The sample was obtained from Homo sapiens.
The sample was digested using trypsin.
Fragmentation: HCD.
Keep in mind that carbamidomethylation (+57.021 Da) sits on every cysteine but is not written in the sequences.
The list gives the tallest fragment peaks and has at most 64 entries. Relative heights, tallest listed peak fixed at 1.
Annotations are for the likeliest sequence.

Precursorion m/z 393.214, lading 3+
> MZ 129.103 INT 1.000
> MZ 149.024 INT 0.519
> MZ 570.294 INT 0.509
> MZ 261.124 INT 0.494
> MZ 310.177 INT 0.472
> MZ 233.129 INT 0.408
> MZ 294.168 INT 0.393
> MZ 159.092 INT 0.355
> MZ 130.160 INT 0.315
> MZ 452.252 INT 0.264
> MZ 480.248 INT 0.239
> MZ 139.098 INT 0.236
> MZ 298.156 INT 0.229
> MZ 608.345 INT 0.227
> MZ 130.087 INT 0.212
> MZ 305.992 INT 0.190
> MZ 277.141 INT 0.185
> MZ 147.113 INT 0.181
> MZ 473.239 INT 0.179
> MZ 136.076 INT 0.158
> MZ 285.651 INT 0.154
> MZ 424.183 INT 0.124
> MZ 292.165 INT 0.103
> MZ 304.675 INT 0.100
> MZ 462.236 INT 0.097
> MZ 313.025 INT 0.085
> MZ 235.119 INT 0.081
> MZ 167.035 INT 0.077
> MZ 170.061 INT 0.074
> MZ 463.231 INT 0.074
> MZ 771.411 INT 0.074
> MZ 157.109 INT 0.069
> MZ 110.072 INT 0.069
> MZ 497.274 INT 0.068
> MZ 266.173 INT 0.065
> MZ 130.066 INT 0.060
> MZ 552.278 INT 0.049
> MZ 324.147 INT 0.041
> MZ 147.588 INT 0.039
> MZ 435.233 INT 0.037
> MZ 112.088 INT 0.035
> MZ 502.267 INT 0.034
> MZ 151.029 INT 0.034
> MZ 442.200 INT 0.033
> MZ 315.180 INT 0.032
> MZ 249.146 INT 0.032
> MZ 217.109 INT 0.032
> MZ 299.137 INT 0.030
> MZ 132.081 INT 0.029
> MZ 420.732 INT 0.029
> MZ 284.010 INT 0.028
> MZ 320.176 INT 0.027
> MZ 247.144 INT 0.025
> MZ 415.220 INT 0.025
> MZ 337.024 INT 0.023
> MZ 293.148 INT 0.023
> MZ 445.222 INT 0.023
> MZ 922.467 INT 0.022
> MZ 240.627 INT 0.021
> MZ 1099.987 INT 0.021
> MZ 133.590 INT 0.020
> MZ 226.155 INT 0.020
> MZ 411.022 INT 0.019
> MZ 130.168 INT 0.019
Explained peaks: 147.113 y1 | 310.177 y2 | 473.239 y3 | 570.294 y4 | 285.651 y4(2+) | 294.168 b2 | 147.588 b2(2+) | 480.248 b3 | 240.627 b3(2+) | 608.345 b4 | 304.675 b4(2+) | 129.103 y1-H2O | 130.087 y1-NH3 | 292.165 y2-H2O | 293.148 y2-NH3 | 277.141 b2-NH3 | 462.236 b3-H2O | 266.173 a2 | 452.252 a3 | 226.155 KP internal | 233.129 PY-CO internal | 261.124 PY internal | 315.180 WK internal | 324.147 HW internal | 110.072 imm H | 112.088 imm R-NH3 | 136.076 imm Y | 159.092 imm W
Leading candidate: RHWKPYYK
Probability: 0.99
Not ruled out: none close
Molecular formula: C58H80N16O11 | Theoretical neutral mass: 1176.6192 Da | Intensity explained: 68% | Source protein: Protein HEXIM1 (HEXIM1, O94992) | Position in protein: 162-169 | Protein's organism: Homo sapiens | Observed mass: 1176.620 Da | Order taken from the database: R1-H2